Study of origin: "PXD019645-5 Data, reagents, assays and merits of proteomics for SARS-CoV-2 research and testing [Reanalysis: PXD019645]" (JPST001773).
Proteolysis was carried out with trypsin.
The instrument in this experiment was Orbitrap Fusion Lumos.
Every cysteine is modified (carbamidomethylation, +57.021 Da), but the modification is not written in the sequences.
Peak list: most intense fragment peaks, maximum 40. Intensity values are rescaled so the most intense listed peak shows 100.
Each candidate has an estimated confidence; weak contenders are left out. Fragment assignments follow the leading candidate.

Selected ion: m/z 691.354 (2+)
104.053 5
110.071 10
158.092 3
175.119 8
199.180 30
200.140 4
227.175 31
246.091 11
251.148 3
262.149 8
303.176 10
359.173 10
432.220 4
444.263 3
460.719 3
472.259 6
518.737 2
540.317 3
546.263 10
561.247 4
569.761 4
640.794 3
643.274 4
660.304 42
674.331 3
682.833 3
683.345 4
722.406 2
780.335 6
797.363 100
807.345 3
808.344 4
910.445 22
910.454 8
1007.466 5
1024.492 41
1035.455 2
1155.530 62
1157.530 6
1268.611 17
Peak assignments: 104.05 imm. M, 110.07 imm. H, 158.09 y1-NH3, 175.12 y1, 199.18 a2, 227.18 b2, 246.09 int. MN, 251.15 int. LH, 303.18 y3, 359.17 int. LMN, 432.22 y4, 444.26 a4, 472.26 b4, 546.26 y5, 569.76 y10-NH3²⁺, 643.27 y6-NH3, 660.30 y6, 682.83 prec-NH3²⁺, 722.41 b6, 780.34 y7-NH3, 797.36 y7, 910.45 y8, 1007.47 y9-NH3, 1024.49 y9, 1155.53 y10, 1268.61 y11
Peptide call: ILMNLHNNEAGR (confidence 0.99)
Bond coverage: 10 of 11
Stretches of unproven order: A10-G11